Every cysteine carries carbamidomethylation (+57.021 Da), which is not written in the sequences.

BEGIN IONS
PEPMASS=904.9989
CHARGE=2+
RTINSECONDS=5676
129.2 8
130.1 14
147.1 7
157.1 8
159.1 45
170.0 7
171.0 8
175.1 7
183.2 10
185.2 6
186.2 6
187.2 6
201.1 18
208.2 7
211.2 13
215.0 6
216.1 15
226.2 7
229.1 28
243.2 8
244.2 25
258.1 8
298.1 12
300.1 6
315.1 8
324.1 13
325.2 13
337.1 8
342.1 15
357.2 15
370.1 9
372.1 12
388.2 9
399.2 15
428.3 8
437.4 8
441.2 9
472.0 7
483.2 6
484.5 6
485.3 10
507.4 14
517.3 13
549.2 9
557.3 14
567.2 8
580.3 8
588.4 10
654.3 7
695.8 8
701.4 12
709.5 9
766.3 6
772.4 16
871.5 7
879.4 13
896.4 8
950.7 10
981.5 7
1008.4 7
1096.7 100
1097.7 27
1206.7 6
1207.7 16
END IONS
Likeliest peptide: EVLGWQPQVALAEGIAK 99%
Molecular formula: C83H133N21O24
Theoretical neutral mass: 1807.9832 Da
Precursor mass error: +0.0 ppm
Explained intensity: 55%
Cleavages seen: 11 of 16
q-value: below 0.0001
From protein: UDP-glucose 4-epimerase (MSMEG_6142, A0R5C5)
Order not fixed by the main ion series: E1-V2, W5-Q6, P7-Q8, G14-A16
Peak assignments:
  147.1 y1
  388.2 y4
  517.3 y5
  588.4 y6
  701.4 y7
  772.4 y8
  871.5 y9
  1096.7 y11
  549.2 y11++
  229.1 b2
  342.1 b3
  399.2 b4
  129.2 y1-H2O
  130.1 y1-NH3
  1206.7 y12-H2O
  1207.7 y12-NH3
  211.2 b2-H2O
  324.1 b3-H2O
  325.2 b3-NH3
  567.2 b5-H2O
  557.3 a5
  201.1 a2 or y2-NH3
  159.1 W immonium
  1097.7 y11 13C

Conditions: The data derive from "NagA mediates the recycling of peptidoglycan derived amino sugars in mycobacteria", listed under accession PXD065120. Sample: Mycolicibacterium smegmatis. Recorded for this sample: material: whole cells; medium: Middlebrook 7H9; time: mid-exponential phase (OD600 0.8); genotype: wild type. Digestion of the proteins employed trypsin. The instrument was Orbitrap Fusion. Expect fragment mass errors of up to 0.5 m/z.